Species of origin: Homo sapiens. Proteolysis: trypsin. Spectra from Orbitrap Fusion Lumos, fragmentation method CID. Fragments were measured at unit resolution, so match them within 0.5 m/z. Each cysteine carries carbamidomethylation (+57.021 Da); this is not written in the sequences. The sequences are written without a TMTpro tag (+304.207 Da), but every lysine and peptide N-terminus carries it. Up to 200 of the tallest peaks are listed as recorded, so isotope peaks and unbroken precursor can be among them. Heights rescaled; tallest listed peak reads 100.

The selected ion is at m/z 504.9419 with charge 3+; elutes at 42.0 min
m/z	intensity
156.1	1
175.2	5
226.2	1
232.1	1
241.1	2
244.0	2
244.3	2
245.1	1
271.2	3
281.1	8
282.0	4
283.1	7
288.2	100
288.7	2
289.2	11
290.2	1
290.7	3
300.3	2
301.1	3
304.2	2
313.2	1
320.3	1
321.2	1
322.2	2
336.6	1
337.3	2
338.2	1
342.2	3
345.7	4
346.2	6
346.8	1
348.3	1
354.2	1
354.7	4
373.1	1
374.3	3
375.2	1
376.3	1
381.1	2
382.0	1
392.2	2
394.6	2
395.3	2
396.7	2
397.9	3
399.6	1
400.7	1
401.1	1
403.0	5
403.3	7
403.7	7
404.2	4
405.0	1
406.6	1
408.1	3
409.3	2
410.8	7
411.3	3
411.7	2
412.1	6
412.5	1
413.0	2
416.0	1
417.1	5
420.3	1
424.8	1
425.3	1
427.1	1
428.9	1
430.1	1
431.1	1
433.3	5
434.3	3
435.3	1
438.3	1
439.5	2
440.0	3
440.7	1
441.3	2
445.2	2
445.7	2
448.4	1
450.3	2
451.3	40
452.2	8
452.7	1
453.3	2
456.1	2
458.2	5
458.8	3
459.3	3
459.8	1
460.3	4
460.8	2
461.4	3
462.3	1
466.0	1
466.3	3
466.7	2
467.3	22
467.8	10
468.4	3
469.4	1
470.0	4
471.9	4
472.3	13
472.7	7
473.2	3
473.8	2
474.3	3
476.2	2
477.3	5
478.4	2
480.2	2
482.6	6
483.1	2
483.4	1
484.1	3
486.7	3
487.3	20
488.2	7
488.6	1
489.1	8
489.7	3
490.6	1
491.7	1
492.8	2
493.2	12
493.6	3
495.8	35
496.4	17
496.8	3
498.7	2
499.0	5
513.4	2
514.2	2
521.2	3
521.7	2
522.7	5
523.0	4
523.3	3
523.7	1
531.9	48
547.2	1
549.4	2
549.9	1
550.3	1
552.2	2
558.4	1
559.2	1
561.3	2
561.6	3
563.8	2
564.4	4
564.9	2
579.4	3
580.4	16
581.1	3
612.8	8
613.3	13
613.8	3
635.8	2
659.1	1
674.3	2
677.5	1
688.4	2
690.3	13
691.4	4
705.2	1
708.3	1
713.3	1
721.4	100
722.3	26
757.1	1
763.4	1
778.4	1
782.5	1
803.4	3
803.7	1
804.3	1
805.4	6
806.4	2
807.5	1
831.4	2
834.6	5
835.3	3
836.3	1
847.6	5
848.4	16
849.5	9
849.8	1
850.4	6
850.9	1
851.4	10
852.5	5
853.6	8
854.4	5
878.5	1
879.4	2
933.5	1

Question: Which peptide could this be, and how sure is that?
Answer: QQEDQEK (very strong, 99%)

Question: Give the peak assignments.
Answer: y1 = 451.3 | y1 iso1 = 452.2 | b5 2+ = 467.3 | b6 2+ = 531.9 | b2 = 561.3 | y2 = 580.4 | b3 = 690.3

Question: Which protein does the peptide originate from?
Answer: Msx2-interacting protein (SPEN, Q96T58), residues 385 to 391 (other genes whose proteins hold it: 1).

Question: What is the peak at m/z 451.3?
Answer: The ion observed at m/z 451.3 is y1. It represents the last residue (K), charge 1+.

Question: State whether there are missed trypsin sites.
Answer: No missed cleavages.